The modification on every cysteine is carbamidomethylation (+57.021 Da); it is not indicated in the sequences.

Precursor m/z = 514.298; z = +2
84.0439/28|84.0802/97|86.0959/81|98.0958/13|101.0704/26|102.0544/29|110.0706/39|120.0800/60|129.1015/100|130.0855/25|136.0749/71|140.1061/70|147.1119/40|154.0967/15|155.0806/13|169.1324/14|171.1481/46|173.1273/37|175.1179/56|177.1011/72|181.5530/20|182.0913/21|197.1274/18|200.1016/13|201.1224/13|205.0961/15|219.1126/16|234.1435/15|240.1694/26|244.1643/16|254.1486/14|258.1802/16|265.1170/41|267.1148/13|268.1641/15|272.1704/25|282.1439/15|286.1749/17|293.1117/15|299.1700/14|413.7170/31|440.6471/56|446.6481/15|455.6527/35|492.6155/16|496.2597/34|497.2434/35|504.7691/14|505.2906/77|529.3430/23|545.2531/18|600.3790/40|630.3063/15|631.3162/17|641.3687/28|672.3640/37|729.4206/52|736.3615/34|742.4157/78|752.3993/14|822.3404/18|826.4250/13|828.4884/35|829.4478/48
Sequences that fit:
#1 QAVEAAK[Propionyl]VR (prob. 0.90)
Mods: propionylation on K7
Monoisotopic mass: 1026.5822 Da
Share of listed intensity explained: 21%
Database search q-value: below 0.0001
Taxon: Homo sapiens
Labelled peaks: 84.0439 is immonium E-H2O, 101.0704 is a1, 102.0544 is immonium E, 175.1179 is y1, 182.0913 is b2-H2O, 200.1016 is b2, 282.1439 is b3-NH3, 299.1700 is b3, 505.2906 is p-H2O++, 529.3430 is y4, 600.3790 is y5, 729.4206 is y6, 828.4884 is y7

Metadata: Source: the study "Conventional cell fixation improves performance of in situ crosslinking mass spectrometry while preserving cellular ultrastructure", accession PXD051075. The study covers Escherichia coli and Homo sapiens. Experimental condition: strain: A549; material: cells; treatment: 4% formaldehyde fixation; dose: 1 mM labeling reagent; time: 30 min labeling; medium: Ham's F-12K with 10% FBS. The proteins underwent trypsin digestion. MS instrument: Orbitrap Eclipse | fragmentation: HCD.